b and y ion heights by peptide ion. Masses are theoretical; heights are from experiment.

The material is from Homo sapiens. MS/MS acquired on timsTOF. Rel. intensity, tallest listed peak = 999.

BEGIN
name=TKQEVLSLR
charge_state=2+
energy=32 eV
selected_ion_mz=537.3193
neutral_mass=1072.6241
Ion m/z,abundance,assignment
230.150,398,b_2+
358.208,882,b_3+
375.235,844,y_3+
487.251,330,b_4+
587.388,902,y_5+
716.430,689,y_6+
844.489,999,y_7+
899.520,834,b_8+
END

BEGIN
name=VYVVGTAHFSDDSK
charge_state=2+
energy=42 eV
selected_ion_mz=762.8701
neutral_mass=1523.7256
Ion m/z,abundance,assignment
263.139,999,b_2+
362.207,725,b_3+
461.276,651,b_4+
464.199,540,y_4+
551.231,355,y_5+
690.382,370,b_7+
698.299,133,y_6+
835.358,229,y_7+
906.395,429,y_8+
1064.464,466,y_10+
1163.533,555,y_11+
1262.601,607,y_12+
1378.627,407,b_13+
END

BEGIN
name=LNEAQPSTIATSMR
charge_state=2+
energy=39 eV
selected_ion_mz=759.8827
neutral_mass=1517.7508
Ion m/z,abundance,assignment
228.134,127,b_2+
306.159,126,y_2+
357.177,180,b_3+
428.214,393,b_4+
494.239,105,y_4+
556.273,153,b_5+
565.276,173,y_5+
653.325,88,b_6+
678.360,41,y_6+
740.357,16,b_7+
779.408,125,y_7+
866.440,103,y_8+
963.493,999,y_9+
1091.551,50,y_10+
1162.589,27,y_11+
1213.606,28,b_12+
1291.631,51,y_12+
END

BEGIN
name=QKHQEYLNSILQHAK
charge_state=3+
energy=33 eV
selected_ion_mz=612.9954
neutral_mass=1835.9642
Ion m/z,abundance,assignment
218.150,242,y_2+
355.209,566,y_3+
394.220,356,b_3+
483.267,337,y_4+
522.278,439,b_4+
564.775,922,b_9++
596.352,687,y_5+
651.321,395,b_5+
677.859,516,b_11++
709.436,547,y_6+
796.468,452,y_7+
854.960,999,y_14++
910.510,477,y_8+
927.468,318,b_7+
1128.543,229,b_9+
1315.700,350,y_11+
END

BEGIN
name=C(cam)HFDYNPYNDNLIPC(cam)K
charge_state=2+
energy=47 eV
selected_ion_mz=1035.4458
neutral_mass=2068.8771
Ion m/z,abundance,assignment
298.097,385,b_2+
307.143,437,y_2+
404.196,999,y_3+
445.165,814,b_3+
517.280,474,y_4+
560.192,696,b_4+
723.255,518,b_5+
837.298,637,b_6+
1097.415,355,b_8+
1233.593,222,y_10+
1326.484,311,b_10+
1553.611,148,b_12+
1666.695,348,b_13+
END

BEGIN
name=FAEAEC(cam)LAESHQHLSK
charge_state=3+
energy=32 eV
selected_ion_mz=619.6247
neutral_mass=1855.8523
Ion m/z,abundance,assignment
234.145,512,y_2+
347.229,199,y_3+
348.155,448,b_3+
418.722,634,y_7++
419.193,448,b_4+
483.244,455,y_8++
484.288,563,y_4+
548.235,544,b_5+
575.304,551,y_10++
612.346,583,y_5+
655.320,563,y_11++
719.841,839,y_12++
749.405,269,y_6+
755.359,487,y_13++
819.881,391,y_14++
836.437,403,y_7+
855.399,999,y_15++
855.881,756,b_15++
1021.430,147,b_9+
1036.517,506,y_9+
1149.601,461,y_10+
1309.632,64,y_11+
END

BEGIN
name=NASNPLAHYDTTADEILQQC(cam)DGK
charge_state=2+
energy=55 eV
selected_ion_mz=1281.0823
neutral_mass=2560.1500
Ion m/z,abundance,assignment
484.215,848,b_5+
607.250,753,y_5+
805.395,780,b_8+
1090.520,438,y_9+
1276.584,999,y_11+
END

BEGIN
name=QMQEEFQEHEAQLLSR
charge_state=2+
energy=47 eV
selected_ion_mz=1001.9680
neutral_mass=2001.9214
Ion m/z,abundance,assignment
260.106,999,b_2+
262.151,524,y_2+
687.415,631,y_6+
793.319,360,b_6+
816.457,508,y_7+
1082.559,311,y_9+
1210.617,991,y_10+
1357.686,246,y_11+
END

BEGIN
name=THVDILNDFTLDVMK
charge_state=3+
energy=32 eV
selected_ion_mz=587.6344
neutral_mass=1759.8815
Ion m/z,abundance,assignment
239.114,999,b_2+
338.182,700,b_3+
453.209,681,b_4+
492.249,551,y_4+
566.293,579,b_5+
605.333,541,y_5+
679.377,672,b_6+
706.380,598,y_6+
793.420,943,b_7+
853.449,980,y_7+
908.447,476,b_8+
968.476,308,y_8+
1055.516,476,b_9+
1082.519,448,y_9+
END

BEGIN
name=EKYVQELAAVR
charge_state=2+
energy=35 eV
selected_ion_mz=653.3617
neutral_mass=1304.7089
Ion m/z,abundance,assignment
258.145,530,b_2+
416.262,355,y_4+
421.208,802,b_3+
520.277,240,b_4+
529.346,999,y_5+
658.388,693,y_6+
786.447,982,y_7+
885.515,617,y_8+
1048.579,240,y_9+
END

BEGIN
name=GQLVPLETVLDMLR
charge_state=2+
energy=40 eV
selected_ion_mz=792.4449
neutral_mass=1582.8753
Ion m/z,abundance,assignment
186.087,528,b_2+
299.171,875,b_3+
398.240,759,b_4+
419.243,818,y_3+
534.270,834,y_4+
608.377,528,b_6+
647.354,206,y_5+
737.419,545,b_7+
746.423,999,y_6+
838.467,173,b_8+
847.471,462,y_7+
976.513,264,y_8+
1089.597,462,y_9+
1186.650,982,y_10+
1285.718,685,y_11+
END

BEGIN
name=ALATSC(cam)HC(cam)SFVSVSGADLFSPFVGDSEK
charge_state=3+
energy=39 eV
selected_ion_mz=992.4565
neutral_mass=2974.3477
Ion m/z,abundance,assignment
363.187,377,y_3+
568.237,999,b_10++
613.309,584,y_11++
617.771,666,b_11++
634.304,859,y_6+
754.337,747,b_14++
778.367,733,y_15++
827.902,459,y_16++
871.418,562,y_17++
875.880,659,b_17++
878.425,896,y_8+
932.422,481,b_18++
965.457,459,y_9+
994.486,437,y_19++
1005.956,562,b_19++
1049.472,459,b_20++
1112.526,81,y_10+
1135.466,562,b_10+
1225.610,67,y_11+
1234.534,562,b_11+
1310.078,326,y_24++
1340.637,237,y_12+
1396.120,311,y_26++
1468.695,518,y_14+
END

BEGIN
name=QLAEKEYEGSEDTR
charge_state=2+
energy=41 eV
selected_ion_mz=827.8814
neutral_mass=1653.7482
Ion m/z,abundance,assignment
276.167,752,y_2+
313.187,682,b_3+
442.230,89,b_4+
570.325,574,b_5+
607.268,890,y_5+
664.290,514,y_6+
699.367,653,b_6+
793.332,772,y_7+
862.430,682,b_7+
956.396,594,y_8+
991.473,109,b_8+
1048.495,228,b_9+
1085.438,999,y_9+
1213.533,772,y_10+
END

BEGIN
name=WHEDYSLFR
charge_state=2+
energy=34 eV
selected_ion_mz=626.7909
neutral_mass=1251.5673
Ion m/z,abundance,assignment
322.187,999,y_2+
324.146,610,b_2+
685.367,517,y_5+
731.278,432,b_5+
800.394,474,y_6+
929.436,517,y_7+
1066.495,271,y_8+
END